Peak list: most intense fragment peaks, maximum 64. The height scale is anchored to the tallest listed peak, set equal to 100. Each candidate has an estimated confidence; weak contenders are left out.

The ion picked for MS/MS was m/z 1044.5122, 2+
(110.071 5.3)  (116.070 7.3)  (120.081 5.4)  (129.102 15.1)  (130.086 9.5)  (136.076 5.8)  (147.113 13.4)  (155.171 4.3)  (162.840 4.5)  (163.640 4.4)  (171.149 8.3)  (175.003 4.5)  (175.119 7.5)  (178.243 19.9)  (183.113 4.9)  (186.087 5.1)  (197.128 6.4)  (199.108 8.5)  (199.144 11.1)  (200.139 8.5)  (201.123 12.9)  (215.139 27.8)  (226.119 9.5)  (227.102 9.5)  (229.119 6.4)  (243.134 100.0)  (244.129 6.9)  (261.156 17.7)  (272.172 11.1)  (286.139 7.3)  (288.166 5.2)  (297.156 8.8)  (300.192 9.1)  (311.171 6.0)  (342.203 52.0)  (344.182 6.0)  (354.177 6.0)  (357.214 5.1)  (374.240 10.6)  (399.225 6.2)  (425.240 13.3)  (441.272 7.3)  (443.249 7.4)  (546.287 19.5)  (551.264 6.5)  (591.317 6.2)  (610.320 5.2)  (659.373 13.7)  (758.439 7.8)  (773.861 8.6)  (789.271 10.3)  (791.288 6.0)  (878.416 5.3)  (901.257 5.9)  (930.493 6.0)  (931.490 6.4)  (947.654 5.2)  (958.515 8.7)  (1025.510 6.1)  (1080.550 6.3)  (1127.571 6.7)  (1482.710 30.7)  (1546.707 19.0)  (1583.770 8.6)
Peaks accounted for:
y1 +K 147.113
y2 +N 261.156
y3 +L 374.240
y5 +GD 546.287
y6 +I 659.373
y7 +V 758.439
y9 +GD 930.493
y14 1546.707
y14++ 773.861
b2 +VE(me) 243.134
b3 +V 342.203
b4 +V 441.272
y1-H2O 129.102
y1-NH3 130.086
y2-NH3 244.129
y3-NH3 357.214
y11-CH4SO 1127.571
y14-CH4SO 1482.710
a2 215.139
VV-CO internal 171.149
VT-H2O internal 183.113
TP internal 199.108
VV internal 199.144
VT internal 201.123
PE internal 227.102
DL internal 229.119
IGD internal 286.139
VVT internal 300.192
IGDL internal 399.225
E(me)VVT internal 443.249
y9 iso1 931.490
Potential peptides: {"VE(me)VVTPEENM(ox)GDVIGDLNK": 0.85}
Monoisotopic mass: 2087.0093 Da; Error: +0.3 ppm; Bonds covered: 11 of 18; Protein: Elongation factor G (fusA, A0A0S3UJJ2); Species: Prevotella intermedia; Residues the ladder does not order: V1-E2, P6-M10, G11-D12, G15-D16

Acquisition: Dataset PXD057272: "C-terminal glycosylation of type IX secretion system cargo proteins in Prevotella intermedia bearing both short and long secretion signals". The sample comes from Prevotella intermedia ATCC 25611 = DSM 20706. Sample conditions: strain: ATCC 25611; medium: brain-heart infusion and tryptic soy broth with hemin, vitamin K and cysteine; time: 24 h growth. Proteolysis: trypsin. Tandem mass spectra were obtained on Orbitrap Fusion Lumos.